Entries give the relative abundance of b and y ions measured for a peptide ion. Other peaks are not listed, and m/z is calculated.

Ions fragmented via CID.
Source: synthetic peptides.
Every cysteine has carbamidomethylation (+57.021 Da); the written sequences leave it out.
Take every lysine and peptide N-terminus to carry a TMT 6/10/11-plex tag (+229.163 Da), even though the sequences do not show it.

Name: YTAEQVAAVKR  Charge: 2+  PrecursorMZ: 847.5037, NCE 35
393.234 | 55 (b1)
494.281 | 43 (b2)
500.827 | 23 (y7^2)
532.377 | 34 (y2)
565.318 | 39 (b3)
600.867 | 5 (y9^2)
631.445 | 23 (y3)
651.391 | 27 (y10^2)
694.361 | 89 (b4)
702.482 | 39 (y4)
760.448 | 100 (b10^2)
773.519 | 84 (y5)
822.419 | 75 (b5)
872.588 | 39 (y6)
921.488 | 66 (b6)
992.525 | 45 (b7)
1000.646 | 77 (y7)
1063.562 | 34 (b8)
1129.689 | 43 (y8)
1162.631 | 30 (b9)
1200.726 | 52 (y9)
1301.774 | 89 (y10)
1519.888 | 50 (b10)

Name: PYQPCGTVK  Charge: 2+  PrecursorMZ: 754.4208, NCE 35
376.276 | 27 (y1)
475.344 | 6 (y2)
490.286 | 21 (b2)
576.392 | 4 (y3)
591.313 | 4 (y8^2)
618.345 | 70 (b3)
633.413 | 9 (y4)
715.398 | 2 (b4)
793.444 | 5 (y5)
875.428 | 5 (b5)
890.497 | 100 (y6)
932.450 | 3 (b6)
1018.555 | 6 (y7)
1033.497 | 6 (b7)
1132.566 | 9 (b8)
1181.619 | 4 (y8)

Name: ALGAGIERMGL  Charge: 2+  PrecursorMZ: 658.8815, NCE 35
301.207 | 36 (b1)
320.164 | 3 (y3)
359.699 | 1 (y6^2)
414.291 | 30 (b2)
423.729 | 1 (y8^2)
471.313 | 22 (b3)
476.265 | 34 (y4)
499.303 | 69 (b8^2)
508.781 | 3 (y10^2)
542.350 | 33 (b4)
564.823 | 9 (b9^2)
593.334 | 100 (b10^2)
599.371 | 37 (b5)
605.308 | 9 (y5)
712.456 | 43 (b6)
718.392 | 4 (y6)
775.413 | 22 (y7)
841.498 | 43 (b7)
846.450 | 15 (y8)
903.472 | 63 (y9)
1016.556 | 42 (y10)

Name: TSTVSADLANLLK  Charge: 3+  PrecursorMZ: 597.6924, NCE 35
376.276 | 71 (y1)
489.360 | 100 (y2)
587.356 | 2 (y9^2)
618.366 | 11 (b4)
716.487 | 13 (y4)
776.435 | 2 (b6)
787.524 | 2 (y5)
891.462 | 11 (b7)
1004.546 | 2 (b8)
1075.583 | 2 (b9)